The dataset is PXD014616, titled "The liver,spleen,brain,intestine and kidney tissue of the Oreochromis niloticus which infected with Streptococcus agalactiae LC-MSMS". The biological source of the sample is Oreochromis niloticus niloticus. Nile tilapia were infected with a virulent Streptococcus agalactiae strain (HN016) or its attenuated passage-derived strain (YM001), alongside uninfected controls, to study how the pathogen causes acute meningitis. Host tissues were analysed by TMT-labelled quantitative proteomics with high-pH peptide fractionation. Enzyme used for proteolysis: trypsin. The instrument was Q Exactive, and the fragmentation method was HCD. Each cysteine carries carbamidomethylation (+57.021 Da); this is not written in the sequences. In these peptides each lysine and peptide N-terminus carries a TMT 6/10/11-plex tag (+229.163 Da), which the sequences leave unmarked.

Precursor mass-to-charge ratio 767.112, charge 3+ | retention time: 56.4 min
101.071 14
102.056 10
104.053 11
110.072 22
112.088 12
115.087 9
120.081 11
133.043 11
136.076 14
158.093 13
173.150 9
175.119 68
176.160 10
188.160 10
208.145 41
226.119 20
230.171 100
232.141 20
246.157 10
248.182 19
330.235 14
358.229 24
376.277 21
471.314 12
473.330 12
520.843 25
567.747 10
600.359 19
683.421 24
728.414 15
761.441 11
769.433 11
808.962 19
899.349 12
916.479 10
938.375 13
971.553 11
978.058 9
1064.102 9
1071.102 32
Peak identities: 230.171 is cleaved tag, 175.119 is y1, 520.843 is y7++, 358.229 is b1, 683.421 is y6, 600.359 is b3, 808.962 is b10++, 728.414 is b4, 101.071 is imm(Q), 330.235 is a1, 158.093 is y1-NH3, 471.314 is b2, 112.088 is imm(R-NH3), 971.553 is y15++, 104.053 is imm(M), 761.441 is prec-NH3+++, 916.479 is b6, 102.056 is imm(E), 246.157 is y2, 978.058 is b13++
Sequences that fit:
* QLEQMGLTEKPQLVAR | near certain, 99%
PTMs: only the fixed ones
Elemental formula: C95[13C]8H177N25[15N]2O29S
Intensity explained: 58%
Backbone bonds with an ion: 10 of 15
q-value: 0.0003
Protein: Synaptojanin-1 (SYNJ1, A0A669EJG4)
Protein's organism: Oreochromis niloticus
Measured neutral mass: 2298.314 Da
Residues whose order the peaks leave open: M5-G6, L7-E9, P11-L13